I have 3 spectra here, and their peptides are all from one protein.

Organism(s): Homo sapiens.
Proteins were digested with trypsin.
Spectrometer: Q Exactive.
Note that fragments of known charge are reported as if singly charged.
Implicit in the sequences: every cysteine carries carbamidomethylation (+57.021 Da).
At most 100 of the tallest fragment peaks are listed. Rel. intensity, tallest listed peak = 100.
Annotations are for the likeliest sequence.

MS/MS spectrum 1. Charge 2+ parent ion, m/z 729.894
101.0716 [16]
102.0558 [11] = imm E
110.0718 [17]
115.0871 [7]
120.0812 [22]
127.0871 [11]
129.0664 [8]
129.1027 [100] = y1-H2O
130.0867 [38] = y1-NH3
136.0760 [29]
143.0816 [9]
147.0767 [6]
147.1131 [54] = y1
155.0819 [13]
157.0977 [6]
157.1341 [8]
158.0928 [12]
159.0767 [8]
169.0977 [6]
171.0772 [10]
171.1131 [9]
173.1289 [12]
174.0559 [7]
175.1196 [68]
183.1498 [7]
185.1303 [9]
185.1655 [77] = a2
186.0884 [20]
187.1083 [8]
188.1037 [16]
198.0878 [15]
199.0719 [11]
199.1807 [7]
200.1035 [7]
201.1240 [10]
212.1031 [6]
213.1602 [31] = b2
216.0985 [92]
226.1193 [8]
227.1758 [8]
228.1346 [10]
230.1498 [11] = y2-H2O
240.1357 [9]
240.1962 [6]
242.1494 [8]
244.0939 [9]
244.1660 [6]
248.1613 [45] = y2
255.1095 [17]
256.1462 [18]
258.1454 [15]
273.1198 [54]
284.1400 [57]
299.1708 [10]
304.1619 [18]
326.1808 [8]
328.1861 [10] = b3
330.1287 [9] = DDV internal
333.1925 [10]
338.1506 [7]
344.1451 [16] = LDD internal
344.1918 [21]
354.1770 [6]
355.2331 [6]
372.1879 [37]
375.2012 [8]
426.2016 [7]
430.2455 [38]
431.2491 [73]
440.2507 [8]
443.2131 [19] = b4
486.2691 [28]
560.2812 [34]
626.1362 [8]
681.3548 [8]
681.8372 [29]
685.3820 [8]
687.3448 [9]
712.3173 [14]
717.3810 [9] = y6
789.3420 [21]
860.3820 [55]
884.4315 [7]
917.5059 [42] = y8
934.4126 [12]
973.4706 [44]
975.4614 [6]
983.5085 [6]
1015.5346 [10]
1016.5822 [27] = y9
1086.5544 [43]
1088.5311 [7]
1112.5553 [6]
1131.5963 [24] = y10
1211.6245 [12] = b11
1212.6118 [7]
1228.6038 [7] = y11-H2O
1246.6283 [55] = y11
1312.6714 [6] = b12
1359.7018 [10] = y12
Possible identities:
1. VLDDVSIRSPETK | 99%

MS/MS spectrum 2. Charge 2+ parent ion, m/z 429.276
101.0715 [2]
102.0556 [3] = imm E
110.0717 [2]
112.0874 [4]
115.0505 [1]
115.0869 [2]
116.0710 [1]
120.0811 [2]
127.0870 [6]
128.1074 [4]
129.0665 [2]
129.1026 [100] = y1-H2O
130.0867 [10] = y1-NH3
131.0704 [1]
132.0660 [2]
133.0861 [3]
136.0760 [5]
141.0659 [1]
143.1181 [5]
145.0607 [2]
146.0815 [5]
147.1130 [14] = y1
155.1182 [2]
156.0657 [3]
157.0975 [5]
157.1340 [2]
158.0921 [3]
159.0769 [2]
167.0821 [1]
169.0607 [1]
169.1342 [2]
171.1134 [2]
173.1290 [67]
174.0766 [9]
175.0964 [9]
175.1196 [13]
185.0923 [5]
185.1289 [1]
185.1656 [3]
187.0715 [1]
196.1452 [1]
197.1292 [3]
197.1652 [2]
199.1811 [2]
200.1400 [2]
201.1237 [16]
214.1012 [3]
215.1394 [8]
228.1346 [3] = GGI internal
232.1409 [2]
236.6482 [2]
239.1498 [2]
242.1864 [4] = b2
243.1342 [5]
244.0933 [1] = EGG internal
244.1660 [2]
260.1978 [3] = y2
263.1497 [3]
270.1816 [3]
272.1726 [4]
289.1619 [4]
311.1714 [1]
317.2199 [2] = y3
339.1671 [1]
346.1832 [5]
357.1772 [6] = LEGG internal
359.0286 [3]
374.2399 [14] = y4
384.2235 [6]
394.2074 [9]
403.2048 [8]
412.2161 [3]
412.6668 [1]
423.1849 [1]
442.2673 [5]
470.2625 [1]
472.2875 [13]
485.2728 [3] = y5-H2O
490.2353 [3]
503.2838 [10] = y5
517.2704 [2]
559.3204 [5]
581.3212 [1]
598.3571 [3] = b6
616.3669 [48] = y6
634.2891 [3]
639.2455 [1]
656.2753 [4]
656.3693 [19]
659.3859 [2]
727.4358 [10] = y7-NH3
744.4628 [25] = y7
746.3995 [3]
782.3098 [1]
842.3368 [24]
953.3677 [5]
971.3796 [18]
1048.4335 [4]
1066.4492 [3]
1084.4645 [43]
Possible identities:
1. IKLEGGIK | 99%

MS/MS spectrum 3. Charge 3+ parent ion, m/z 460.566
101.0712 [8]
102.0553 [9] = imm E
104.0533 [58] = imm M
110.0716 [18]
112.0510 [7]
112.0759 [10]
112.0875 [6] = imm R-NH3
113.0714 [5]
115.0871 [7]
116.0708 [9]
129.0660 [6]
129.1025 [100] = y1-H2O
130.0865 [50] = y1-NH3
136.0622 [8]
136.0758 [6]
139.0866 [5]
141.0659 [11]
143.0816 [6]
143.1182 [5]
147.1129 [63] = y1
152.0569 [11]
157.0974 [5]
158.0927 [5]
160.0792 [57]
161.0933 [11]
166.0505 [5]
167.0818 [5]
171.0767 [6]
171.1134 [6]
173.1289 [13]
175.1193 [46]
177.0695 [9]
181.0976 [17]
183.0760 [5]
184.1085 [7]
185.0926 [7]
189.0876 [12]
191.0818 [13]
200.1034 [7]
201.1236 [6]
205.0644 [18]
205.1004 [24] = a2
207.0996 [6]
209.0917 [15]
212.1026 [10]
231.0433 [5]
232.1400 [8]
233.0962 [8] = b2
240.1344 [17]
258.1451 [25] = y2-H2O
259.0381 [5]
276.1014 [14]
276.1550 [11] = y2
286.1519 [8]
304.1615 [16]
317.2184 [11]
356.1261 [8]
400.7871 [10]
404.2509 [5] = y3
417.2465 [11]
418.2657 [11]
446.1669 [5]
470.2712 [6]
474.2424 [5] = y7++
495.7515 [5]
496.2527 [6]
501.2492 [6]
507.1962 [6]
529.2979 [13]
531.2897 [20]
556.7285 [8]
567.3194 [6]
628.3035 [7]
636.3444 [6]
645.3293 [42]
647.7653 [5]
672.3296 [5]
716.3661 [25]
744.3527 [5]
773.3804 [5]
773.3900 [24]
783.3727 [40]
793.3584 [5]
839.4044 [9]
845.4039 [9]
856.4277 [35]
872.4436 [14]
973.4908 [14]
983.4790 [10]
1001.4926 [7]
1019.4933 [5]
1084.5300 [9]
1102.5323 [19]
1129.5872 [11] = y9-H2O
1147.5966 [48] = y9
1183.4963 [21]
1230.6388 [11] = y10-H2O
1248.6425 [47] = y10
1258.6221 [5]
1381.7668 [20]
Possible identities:
1. MTSIEREEKEK | 99%

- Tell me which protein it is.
  Nucleosome-remodeling factor subunit BPTF (BPTF, Q12830).